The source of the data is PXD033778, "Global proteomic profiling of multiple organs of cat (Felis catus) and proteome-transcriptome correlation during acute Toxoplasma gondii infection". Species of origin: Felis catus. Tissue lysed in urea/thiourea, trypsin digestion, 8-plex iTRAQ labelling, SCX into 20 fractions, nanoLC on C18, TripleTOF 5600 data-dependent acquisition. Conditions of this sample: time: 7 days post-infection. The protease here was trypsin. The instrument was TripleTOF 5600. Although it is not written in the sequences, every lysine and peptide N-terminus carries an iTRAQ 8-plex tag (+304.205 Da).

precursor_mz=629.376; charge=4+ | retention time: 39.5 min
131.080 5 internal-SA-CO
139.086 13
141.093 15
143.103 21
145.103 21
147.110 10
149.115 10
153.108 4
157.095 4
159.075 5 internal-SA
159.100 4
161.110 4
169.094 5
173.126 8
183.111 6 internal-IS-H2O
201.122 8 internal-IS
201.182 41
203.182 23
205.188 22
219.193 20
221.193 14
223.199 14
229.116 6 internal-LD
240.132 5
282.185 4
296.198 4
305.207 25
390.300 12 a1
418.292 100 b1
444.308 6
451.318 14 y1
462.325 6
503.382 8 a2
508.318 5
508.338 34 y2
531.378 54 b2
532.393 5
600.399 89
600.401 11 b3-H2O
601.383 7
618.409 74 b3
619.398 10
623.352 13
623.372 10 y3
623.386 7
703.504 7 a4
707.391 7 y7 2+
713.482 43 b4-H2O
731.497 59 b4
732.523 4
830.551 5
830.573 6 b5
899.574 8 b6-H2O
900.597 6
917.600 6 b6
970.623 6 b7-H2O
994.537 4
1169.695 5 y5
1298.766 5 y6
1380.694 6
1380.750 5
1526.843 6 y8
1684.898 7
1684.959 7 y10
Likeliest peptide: LISLVSALDENKDGK (very high)
Elemental formula: C90[13C]21H192N27[15N]3O34
Calculated mass: 2513.4833 Da
Bond coverage: 13 of 14
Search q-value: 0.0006
Protein: Mitochondrial proton/calcium exchanger protein (LETM1, A0ABI7YK53)
Protein's organism: Felis catus
Stretches of unproven order: N11-K12